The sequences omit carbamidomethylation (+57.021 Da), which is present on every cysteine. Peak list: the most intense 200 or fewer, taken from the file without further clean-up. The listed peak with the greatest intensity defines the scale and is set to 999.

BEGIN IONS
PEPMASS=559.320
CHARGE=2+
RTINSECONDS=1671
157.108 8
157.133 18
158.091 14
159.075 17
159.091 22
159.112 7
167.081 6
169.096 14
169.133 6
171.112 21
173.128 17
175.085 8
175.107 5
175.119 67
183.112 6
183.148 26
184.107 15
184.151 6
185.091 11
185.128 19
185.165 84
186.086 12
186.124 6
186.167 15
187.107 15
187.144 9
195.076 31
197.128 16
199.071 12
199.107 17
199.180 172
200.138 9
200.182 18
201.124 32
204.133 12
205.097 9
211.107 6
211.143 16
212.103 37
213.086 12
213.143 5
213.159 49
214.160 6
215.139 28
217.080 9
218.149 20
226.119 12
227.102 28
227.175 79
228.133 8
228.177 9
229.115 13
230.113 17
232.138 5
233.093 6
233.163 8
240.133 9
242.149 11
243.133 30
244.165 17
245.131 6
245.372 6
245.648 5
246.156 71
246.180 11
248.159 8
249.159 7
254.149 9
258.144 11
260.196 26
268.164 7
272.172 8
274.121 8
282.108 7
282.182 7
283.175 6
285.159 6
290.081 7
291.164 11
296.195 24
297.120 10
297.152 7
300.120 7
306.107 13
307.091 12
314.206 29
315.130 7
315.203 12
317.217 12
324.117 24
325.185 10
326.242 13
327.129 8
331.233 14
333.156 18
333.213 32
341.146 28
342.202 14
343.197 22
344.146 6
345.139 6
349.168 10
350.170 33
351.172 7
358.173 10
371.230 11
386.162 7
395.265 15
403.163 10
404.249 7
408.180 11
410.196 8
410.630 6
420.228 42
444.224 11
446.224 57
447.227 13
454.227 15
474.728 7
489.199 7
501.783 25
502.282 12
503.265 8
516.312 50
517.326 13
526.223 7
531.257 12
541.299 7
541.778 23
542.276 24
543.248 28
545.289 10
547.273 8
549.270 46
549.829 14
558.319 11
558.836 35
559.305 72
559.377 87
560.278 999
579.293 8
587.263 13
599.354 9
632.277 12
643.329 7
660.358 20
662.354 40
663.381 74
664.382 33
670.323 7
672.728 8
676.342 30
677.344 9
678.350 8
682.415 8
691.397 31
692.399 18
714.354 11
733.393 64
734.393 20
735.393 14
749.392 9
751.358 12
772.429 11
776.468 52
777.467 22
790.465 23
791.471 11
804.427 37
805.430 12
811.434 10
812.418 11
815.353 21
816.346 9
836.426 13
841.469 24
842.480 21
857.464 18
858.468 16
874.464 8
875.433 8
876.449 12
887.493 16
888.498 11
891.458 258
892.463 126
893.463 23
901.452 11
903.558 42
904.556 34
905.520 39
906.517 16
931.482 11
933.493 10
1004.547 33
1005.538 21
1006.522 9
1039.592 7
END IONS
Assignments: y2 (260.196), y3 (420.228), y4 (549.270), y5 (662.354), y6 (733.393), y7 (804.427), y8 (891.458), y9 (1004.547), b2 (227.175), b3 (314.206), y4-H2O (531.257), b3-H2O (296.195), a2 (199.180), internal SAA-H2O (212.103), internal SAA (230.113), internal LSAA (343.197), internal IEC (403.163), a2 isotope (200.182), b2 isotope (228.177), y6 isotope (734.393), y6 2nd isotope (735.393), y7 isotope (805.430), y8 isotope (892.463), y8 2nd isotope (893.463)
Ranking:
  LLSAAIECLK, firm, 99%
Modifications: only the fixed ones | Chemical formula: C49H88N12O15S | Monoisotopic mass: 1116.6213 Da | Explained intensity: 23% | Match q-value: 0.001 | Measured neutral mass: 1116.625 Da | Stretches of unproven order: L9-K10

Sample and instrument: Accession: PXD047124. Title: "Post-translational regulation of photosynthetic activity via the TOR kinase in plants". Organism of origin: Nicotiana benthamiana. The study asks how TOR kinase regulates the chloroplast ppGpp synthase RSH3. Proteomic runs in Nicotiana benthamiana leaves test proximity labelling of proteins by TurboID-LST8 against a TurboID-YFP control (with or without co-expressed RSH3-GFP, 30 min or 2 h biotin). They also map phosphosites on immunoprecipitated RSH3 N-terminal region-GFP after TOR inhibition with AZD-8055 or a mock control. Experimental condition: material: leaf; treatment: biotin labelling; time: 30 min; extract: streptavidin enrichment of biotinylated proteins. The protease here was trypsin. Instrument used: Q Exactive. Fragmentation used: HCD.